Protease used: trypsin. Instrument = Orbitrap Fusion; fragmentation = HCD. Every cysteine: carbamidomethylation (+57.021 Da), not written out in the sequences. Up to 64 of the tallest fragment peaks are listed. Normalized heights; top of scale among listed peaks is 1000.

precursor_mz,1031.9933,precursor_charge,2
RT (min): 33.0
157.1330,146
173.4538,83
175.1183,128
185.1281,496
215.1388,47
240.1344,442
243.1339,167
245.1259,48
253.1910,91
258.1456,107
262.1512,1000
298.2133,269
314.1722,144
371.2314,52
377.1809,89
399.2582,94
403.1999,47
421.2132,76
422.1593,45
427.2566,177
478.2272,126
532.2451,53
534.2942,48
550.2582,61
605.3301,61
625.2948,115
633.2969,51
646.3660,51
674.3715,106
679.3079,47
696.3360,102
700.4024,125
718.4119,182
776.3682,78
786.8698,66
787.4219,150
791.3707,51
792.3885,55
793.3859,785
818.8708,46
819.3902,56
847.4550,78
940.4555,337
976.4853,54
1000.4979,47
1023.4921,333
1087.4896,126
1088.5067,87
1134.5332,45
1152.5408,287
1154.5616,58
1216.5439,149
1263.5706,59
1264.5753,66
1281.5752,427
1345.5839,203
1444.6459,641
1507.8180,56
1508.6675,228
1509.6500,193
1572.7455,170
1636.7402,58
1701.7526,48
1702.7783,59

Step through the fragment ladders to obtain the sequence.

Precursor record: m/z 1031.9933 | charge 2+ | neutral mass 2061.972 Da.

Beginning at water plus a proton (19.018), read the y ions from the C-terminus:
y1 175.1183: +156.1005 = R
y2 262.1512: +87.0329 = S
y3 377.1809: +115.0297 = D
y4 478.2272: +101.0463 = T
y5 625.2948: +147.0676 = F
y6 696.3360: +71.0412 = A
y7 793.3859: +97.0499 = P
y8 940.4555: +147.0696 = F
y9 1087.4896: +147.0341 = M(+15.99)
y10 1216.5439: +129.0543 = E
y11 1345.5839: +129.0400 = E
y13 1636.7402: +291.1563 = tentatively K + Y, order unknown
Step from the last y ion to MH+: 426.24 = an unassigned stretch

b ions, from the N-terminus, starting at a proton (1.007):
b2 185.1281: +184.1208 = tentatively A + L/I, order unknown
b3 298.2133: +113.0852 = L/I
b4 427.2566: +129.0433 = E
b6 718.4119: +291.1553 = tentatively K + Y, order unknown
b7 847.4550: +129.0431 = E
b8 976.4853: +129.0303 = E

These singly charged ions give only part of the sequence: [gap 184.1208]LE[gap 291.1553]EEM[Oxidation]FPAFTDSR. Read L as L or I.

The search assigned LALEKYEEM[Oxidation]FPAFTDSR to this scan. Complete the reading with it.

Gap 184.1208 -> LA (184.121)
Gap 291.1553 -> KY (291.158)
Peptide mass: 2061.972 Da (calculated).

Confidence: 99%
Fragment annotation:
157.1330  a2
175.1183  y1
185.1281  b2
215.1388  internal-LE-CO
240.1344  internal-EK-H2O
243.1339  internal-LE
245.1259  y2-NH3
258.1456  internal-EK
262.1512  y2
298.2133  b3
314.1722  internal-ALE
371.2314  internal-LEK
377.1809  y3
399.2582  a4
422.1593  internal-YEE
427.2566  b4
478.2272  y4
532.2451  internal-PAFTD
534.2942  internal-LEKY
625.2948  y5
679.3079  y6-NH3
696.3360  y6
700.4024  b6-H2O
718.4119  b6
776.3682  y7-NH3
786.8698  y13-CH4SO 2+
793.3859  y7
818.8708  y13 2+
847.4550  b7
940.4555  y8
976.4853  b8
1023.4921  parent-NH3 2+
1087.4896  y9
1152.5408  y10-CH4SO
1216.5439  y10
1281.5752  y11-CH4SO
1345.5839  y11
1444.6459  y12-CH4SO
1572.7455  y13-CH4SO
1636.7402  y13